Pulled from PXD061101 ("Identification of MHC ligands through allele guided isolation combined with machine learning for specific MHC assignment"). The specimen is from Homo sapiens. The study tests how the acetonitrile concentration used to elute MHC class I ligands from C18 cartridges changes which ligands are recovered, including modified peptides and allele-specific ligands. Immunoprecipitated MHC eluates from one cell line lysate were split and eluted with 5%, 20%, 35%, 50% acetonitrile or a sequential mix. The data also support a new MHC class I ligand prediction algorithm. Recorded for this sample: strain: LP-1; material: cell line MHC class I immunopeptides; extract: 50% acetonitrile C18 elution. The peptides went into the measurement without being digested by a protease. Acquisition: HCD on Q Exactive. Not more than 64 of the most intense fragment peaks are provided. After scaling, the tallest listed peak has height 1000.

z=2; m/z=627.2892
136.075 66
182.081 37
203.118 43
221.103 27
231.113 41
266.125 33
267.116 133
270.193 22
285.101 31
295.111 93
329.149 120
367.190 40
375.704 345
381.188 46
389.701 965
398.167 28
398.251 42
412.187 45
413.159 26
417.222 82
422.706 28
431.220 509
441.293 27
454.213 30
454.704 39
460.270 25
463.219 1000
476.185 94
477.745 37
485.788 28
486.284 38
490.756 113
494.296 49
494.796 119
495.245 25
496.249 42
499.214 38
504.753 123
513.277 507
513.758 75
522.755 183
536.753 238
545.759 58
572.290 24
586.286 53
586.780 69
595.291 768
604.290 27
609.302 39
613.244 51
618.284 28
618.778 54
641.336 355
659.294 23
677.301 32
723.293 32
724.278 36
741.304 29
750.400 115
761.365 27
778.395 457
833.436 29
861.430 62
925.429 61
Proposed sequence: RLQDQHM(+15.99)FY [0.99]
PTMs: oxidation on M7 | Calculated monoisotopic mass: 1252.5659 Da | Cleavages seen: 7 of 8 | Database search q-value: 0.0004 | Protein's organism: Homo sapiens | Measured neutral mass: 1252.564 Da
Interpreted peaks:
136.075 66 = Imm-Y
182.081 37 = y1
203.118 43 = unassigned
221.103 27 = unassigned
231.113 41 = unassigned
266.125 33 = internal-QH
267.116 133 = internal-M(+15.99)F-CO
270.193 22 = b2
285.101 31 = internal-HM(+15.99)
295.111 93 = internal-M(+15.99)F
329.149 120 = y2
367.190 40 = unassigned
375.704 345 = unassigned
381.188 46 = b6-NH3^2
389.701 965 = b6^2
398.167 28 = unassigned
398.251 42 = b3
412.187 45 = y3-CH4SO
413.159 26 = internal-QHM(+15.99)
417.222 82 = unassigned
422.706 28 = unassigned
431.220 509 = unassigned
441.293 27 = unassigned
454.213 30 = b7-H2O^2
454.704 39 = b7-NH3^2
460.270 25 = unassigned
463.219 1000 = b7^2
476.185 94 = y3
477.745 37 = unassigned
485.788 28 = unassigned
486.284 38 = unassigned
490.756 113 = unassigned
494.296 49 = unassigned
494.796 119 = unassigned
495.245 25 = unassigned
496.249 42 = b4-NH3
499.214 38 = unassigned
504.753 123 = unassigned
513.277 507 = b4
513.758 75 = unassigned
522.755 183 = unassigned
536.753 238 = b8^2
545.759 58 = unassigned
572.290 24 = unassigned
586.286 53 = unassigned
586.780 69 = unassigned
595.291 768 = p-CH4SO^2
604.290 27 = unassigned
609.302 39 = unassigned
613.244 51 = y4
618.284 28 = p-H2O^2
618.778 54 = p-NH3^2
641.336 355 = b5
659.294 23 = unassigned
677.301 32 = y5-CH4SO
723.293 32 = unassigned
724.278 36 = y5-NH3
741.304 29 = y5
750.400 115 = a6
761.365 27 = b6-NH3
778.395 457 = b6
833.436 29 = unassigned
861.430 62 = b7-CH4SO
925.429 61 = b7